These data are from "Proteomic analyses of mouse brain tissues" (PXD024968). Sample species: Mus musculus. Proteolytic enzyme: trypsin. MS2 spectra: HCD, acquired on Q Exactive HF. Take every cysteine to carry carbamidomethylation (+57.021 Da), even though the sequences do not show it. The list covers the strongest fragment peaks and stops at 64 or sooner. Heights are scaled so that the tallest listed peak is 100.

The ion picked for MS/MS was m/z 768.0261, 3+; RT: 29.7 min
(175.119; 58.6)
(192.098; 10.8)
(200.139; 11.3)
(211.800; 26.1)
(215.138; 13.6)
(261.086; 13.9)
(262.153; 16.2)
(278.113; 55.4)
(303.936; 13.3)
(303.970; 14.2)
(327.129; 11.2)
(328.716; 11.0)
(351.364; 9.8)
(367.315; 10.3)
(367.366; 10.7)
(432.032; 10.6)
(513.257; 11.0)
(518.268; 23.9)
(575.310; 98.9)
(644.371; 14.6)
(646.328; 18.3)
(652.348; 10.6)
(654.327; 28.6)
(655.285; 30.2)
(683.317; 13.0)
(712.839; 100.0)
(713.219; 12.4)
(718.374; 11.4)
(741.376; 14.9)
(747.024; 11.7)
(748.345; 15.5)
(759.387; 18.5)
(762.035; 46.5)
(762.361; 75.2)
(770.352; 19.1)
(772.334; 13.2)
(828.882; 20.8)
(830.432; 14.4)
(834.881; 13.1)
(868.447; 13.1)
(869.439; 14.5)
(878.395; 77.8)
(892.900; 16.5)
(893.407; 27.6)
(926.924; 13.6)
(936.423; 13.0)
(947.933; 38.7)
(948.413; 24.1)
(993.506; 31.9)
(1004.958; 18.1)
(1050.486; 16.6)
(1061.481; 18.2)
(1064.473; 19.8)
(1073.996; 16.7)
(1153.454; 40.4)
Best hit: YNISREDCDRYALQSQQR, probability 99%
Modifications: only the fixed ones | Calculated mass: 2301.0556 Da | Error: +0.4 ppm | Intensity explained: 66% | Bonds covered: 12 of 17 | Protein: 3-ketoacyl-CoA thiolase, mitochondrial (Acaa2, Q8BWT1) | Residues: 172-189 | Measured neutral mass: 2301.056 Da | Order taken from the database: Y1-N2, I3-R5, C8-D9
Fragment annotation:
(175.119; 58.6) y(1)
(192.098; 10.8) none
(200.139; 11.3) none
(211.800; 26.1) none
(215.138; 13.6) none
(261.086; 13.9) b(2)-17
(262.153; 16.2) none
(278.113; 55.4) b(2)
(303.936; 13.3) none
(303.970; 14.2) none
(327.129; 11.2) none
(328.716; 11.0) none
(351.364; 9.8) none
(367.315; 10.3) none
(367.366; 10.7) none
(432.032; 10.6) none
(513.257; 11.0) none
(518.268; 23.9) y(4)
(575.310; 98.9) y(9)^2+
(644.371; 14.6) none
(646.328; 18.3) y(5)
(652.348; 10.6) none
(654.327; 28.6) none
(655.285; 30.2) b(10)^2+
(683.317; 13.0) none
(712.839; 100.0) y(11)^2+
(713.219; 12.4) none
(718.374; 11.4) none
(741.376; 14.9) none
(747.024; 11.7) none
(748.345; 15.5) none
(759.387; 18.5) none
(762.035; 46.5) precursor-18^3+
(762.361; 75.2) precursor-17^3+
(770.352; 19.1) y(12)^2+
(772.334; 13.2) b(12)^2+
(828.882; 20.8) b(13)^2+
(830.432; 14.4) y(7)
(834.881; 13.1) y(13)^2+
(868.447; 13.1) none
(869.439; 14.5) none
(878.395; 77.8) b(7)
(892.900; 16.5) b(14)^2+
(893.407; 27.6) b(14)^2+ iso1
(926.924; 13.6) none
(936.423; 13.0) b(15)^2+
(947.933; 38.7) y(15)-17^2+
(948.413; 24.1) none
(993.506; 31.9) y(8)
(1004.958; 18.1) none
(1050.486; 16.6) none
(1061.481; 18.2) y(17)-17^2+
(1064.473; 19.8) b(17)^2+
(1073.996; 16.7) none
(1153.454; 40.4) b(9)